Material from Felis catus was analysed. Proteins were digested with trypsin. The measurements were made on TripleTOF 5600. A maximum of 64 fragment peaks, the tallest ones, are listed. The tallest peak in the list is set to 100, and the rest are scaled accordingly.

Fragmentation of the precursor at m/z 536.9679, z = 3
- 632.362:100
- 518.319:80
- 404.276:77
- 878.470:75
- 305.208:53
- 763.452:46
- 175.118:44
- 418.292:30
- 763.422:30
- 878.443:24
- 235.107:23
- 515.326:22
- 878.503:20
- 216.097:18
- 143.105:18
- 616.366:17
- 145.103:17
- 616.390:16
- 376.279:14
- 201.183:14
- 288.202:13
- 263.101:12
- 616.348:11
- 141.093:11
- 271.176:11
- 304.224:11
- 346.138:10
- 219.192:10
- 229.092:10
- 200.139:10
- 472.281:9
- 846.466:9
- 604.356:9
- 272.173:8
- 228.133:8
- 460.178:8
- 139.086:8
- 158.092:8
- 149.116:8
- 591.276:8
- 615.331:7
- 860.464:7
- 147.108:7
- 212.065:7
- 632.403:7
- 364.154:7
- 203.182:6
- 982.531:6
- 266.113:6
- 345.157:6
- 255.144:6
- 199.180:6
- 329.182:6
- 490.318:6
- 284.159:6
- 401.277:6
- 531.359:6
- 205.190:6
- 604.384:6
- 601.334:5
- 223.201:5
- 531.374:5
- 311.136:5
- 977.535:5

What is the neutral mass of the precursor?
Neutral mass = 3 × (m/z − 1.00728) = 1607.882 Da.

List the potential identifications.
[iTRAQ8plex]-VNNVDFTNIIR (prob. 99%)

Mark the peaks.
y1-NH3: 158.092
y1: 175.118
internal-NI-CO: 200.139
internal-TN: 216.097
internal-NI: 228.133
internal-NN: 229.092
internal-DF-CO: 235.107
internal-DF: 263.101
y2-NH3: 271.176
y2: 288.202
internal-TNI: 329.182
a1: 376.279
b1: 404.276
y4: 515.326
b2: 518.319
a3: 604.384
b3-NH3: 615.331
y5: 616.390
b3: 632.362
y6: 763.452
b5: 846.466
y7-H2O: 860.464
y7: 878.470
y8: 977.535

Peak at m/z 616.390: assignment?
The peak at m/z 616.390 comes from y5, that is, the last 5 residues (TNIIR), charge 1+.